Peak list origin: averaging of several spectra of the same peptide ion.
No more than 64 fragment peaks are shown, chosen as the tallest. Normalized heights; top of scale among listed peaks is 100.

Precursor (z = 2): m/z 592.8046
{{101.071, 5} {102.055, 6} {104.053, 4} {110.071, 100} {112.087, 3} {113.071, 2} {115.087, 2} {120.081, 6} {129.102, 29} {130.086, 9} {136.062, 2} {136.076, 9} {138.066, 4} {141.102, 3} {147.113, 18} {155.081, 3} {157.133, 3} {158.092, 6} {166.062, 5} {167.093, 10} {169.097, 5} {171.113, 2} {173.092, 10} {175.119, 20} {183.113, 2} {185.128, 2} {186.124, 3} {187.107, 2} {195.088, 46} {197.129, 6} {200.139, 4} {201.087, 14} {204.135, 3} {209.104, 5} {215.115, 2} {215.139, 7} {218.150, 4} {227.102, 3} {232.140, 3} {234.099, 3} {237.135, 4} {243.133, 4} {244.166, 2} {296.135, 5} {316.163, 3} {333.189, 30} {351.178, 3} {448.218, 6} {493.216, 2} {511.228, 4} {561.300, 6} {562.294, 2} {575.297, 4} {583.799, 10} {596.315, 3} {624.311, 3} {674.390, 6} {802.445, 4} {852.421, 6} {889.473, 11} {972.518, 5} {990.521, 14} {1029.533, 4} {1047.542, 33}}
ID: HGTSQLLDTGR
Match probability: 99%
Other candidates: none found
Modified residues: none
Theoretical neutral mass: 1183.5945 Da
Matched intensity: 64%
Bond coverage: 10 of 10
Source protein: Sensor histidine kinase BtsS (btsS, P0AD14)
Species: Escherichia coli
Fragment annotation:
175.12 y1
232.14 y2
333.19 y3
448.22 y4
561.30 y5
674.39 y6
802.45 y7
889.47 y8
990.52 y9
1047.54 y10
195.09 b2
296.14 b3
511.23 b5
624.31 b6
852.42 b8
158.09 y1-NH3
215.12 y2-NH3
316.16 y3-NH3
972.52 y9-H2O
1029.53 y10-H2O
493.22 b5-H2O
167.09 a2
596.32 a6
583.80 precursor-H2O^2
101.07 immonium Q
110.07 immonium H
112.09 immonium R-NH3
562.29 y5 isotope

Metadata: The sample under study is from Escherichia coli. Fragmentation method: HCD.